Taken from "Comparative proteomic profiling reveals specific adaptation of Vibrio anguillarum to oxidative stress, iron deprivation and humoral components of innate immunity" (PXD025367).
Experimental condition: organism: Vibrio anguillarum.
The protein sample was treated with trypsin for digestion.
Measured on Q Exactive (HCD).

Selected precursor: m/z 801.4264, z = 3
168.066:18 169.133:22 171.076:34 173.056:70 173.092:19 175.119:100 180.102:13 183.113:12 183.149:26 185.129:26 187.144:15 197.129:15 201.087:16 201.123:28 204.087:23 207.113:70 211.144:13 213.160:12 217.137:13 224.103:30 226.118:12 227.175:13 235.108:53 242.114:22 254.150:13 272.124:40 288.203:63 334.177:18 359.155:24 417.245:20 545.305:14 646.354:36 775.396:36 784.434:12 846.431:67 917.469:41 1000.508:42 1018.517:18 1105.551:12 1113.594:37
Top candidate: SFVISHLTN(+0.98)ILASTAAETQELR
Chance of being right: 98%
Other possibilities: none found
Modifications: deamidation on N9 | Theoretical neutral mass: 2401.2489 Da | Error: +3.5 ppm | Intensity explained: 71% | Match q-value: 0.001 | Observed mass: 2401.257 Da
Annotation: 173.092 int TA, 175.119 y1, 183.113 int IS-H2O, 185.129 int LA, 201.087 int AE, 201.123 int IS, 207.113 a2, 213.160 int VI, 227.175 int IL, 235.108 b2, 272.124 int AAE, 288.203 y2, 334.177 b3, 359.155 int ETQ, 417.245 y3, 545.305 y4, 646.354 y5, 775.396 y6, 784.434 b7, 846.431 y7, 917.469 y8, 1000.508 b9, 1018.517 y9, 1105.551 y10, 1113.594 b10